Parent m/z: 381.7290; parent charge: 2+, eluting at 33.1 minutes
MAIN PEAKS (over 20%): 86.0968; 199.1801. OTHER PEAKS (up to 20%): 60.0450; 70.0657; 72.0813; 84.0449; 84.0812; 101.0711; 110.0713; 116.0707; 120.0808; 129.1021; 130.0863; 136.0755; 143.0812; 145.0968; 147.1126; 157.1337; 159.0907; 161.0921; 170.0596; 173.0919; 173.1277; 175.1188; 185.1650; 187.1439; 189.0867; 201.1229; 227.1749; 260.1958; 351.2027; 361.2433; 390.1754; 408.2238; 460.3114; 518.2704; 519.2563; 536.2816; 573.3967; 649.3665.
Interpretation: LLQGGFK
Conf.: 99%
PTMs: none; Monoisotopic mass: 761.4436 Da; Share of listed intensity explained: 69%; Measured neutral mass: 761.443 Da; Residues the ladder does not order: G5-F6
Assigned peaks:
84.0449	Q-NH3 immonium
84.0812	K-NH3 immonium
86.0968	L/I immonium
101.0711	Q immonium
120.0808	F immonium
129.1021	y(1)-H2O
130.0863	y(1)-NH3
147.1126	y(1)
199.1801	a(2)
227.1749	b(2)
351.2027	y(3)
390.1754	int(QGGF)
408.2238	y(4)
519.2563	y(5)-NH3
536.2816	y(5)
649.3665	y(6)

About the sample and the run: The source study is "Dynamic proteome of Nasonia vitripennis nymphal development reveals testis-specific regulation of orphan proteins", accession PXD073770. The sample comes from Nasonia vitripennis. The peptides result from digestion with trypsin. Recorded on Q Exactive HF.